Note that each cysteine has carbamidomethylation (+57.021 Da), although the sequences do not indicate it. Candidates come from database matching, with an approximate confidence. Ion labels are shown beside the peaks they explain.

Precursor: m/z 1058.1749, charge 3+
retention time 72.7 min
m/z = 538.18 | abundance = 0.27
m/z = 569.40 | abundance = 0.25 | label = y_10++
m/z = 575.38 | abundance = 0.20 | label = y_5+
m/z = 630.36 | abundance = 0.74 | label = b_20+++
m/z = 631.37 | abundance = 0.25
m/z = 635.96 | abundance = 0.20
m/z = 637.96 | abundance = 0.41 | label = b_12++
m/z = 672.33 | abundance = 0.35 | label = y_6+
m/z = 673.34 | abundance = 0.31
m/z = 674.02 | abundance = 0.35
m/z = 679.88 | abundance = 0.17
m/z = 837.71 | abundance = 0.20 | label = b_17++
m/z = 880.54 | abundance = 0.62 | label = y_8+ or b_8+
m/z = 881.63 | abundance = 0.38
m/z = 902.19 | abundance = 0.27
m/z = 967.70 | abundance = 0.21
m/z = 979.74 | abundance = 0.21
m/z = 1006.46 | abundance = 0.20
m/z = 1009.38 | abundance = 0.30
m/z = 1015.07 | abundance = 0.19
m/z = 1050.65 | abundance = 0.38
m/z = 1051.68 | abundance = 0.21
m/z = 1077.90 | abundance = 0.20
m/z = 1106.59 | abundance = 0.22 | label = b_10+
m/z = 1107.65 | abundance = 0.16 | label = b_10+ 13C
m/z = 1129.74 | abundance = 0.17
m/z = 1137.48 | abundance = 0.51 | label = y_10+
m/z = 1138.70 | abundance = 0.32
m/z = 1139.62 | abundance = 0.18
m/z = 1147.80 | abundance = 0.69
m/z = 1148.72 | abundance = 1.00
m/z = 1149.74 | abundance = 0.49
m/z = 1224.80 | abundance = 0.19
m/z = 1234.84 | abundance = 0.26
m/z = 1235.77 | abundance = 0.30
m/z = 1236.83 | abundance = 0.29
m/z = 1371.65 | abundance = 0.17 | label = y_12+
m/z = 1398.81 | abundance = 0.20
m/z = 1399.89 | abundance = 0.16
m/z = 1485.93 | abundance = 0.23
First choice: N[Deamidated]GRPHFAVPEPAALSGAGASFPCAHPGGWQK
Certainty: fair
Alternatives: n/a
Neutral mass: 3171.503 Da

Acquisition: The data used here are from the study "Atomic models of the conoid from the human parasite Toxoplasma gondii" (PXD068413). The sample was taken from Toxoplasma gondii. Protease for the digest: trypsin. For these measurements the instrument was Orbitrap Eclipse. Fragment masses are of low resolution, good to about 0.5 m/z.